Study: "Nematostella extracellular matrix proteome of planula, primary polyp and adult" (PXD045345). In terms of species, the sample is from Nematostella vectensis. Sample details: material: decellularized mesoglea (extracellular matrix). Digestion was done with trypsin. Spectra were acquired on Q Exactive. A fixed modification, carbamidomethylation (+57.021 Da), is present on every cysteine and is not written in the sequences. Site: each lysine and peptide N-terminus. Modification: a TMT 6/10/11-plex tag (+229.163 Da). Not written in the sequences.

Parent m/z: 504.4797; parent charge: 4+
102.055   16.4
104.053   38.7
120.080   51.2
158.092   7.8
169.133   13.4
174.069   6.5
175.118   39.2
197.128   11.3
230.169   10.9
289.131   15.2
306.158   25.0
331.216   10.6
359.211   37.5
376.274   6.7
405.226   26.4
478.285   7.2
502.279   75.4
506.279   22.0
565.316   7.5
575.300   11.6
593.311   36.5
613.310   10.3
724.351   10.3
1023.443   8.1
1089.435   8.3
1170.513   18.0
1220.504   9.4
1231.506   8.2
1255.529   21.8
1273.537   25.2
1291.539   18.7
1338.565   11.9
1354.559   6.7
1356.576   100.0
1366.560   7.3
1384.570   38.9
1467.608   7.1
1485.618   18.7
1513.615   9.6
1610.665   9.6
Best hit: EFSMAAFFGEEPVMR + a potassium ion in place of a proton (+37.956 Da) (site open)
Certainty: good, 90%
Close rivals: none in contention
Neutral mass: 2013.890 Da
Peak annotations: 175.12: y1+; 306.16: y2+; 405.23: y3+; 502.28: y4+; 1220.50: y10+; 1291.54: y11+; 359.21: b1+; 506.28: b2+; 593.31: b3+; 724.35: b4+; 1384.57: b10+; 1513.62: b11+; 1610.67: b12+; 158.09: y1-NH3+; 289.13: y2-NH3+; 613.31: y5-H2O+; 1273.54: y11-H2O+; 575.30: b3-H2O+; 1366.56: b10-H2O+; 331.22: a1+; 478.29: a2+; 565.32: a3+; 1356.58: a10+; 1485.62: a11+; 169.13: int(PV-CO); 197.13: int(PV); 102.06: imm E; 104.05: imm M; 120.08: imm F; 230.17: cleaved tag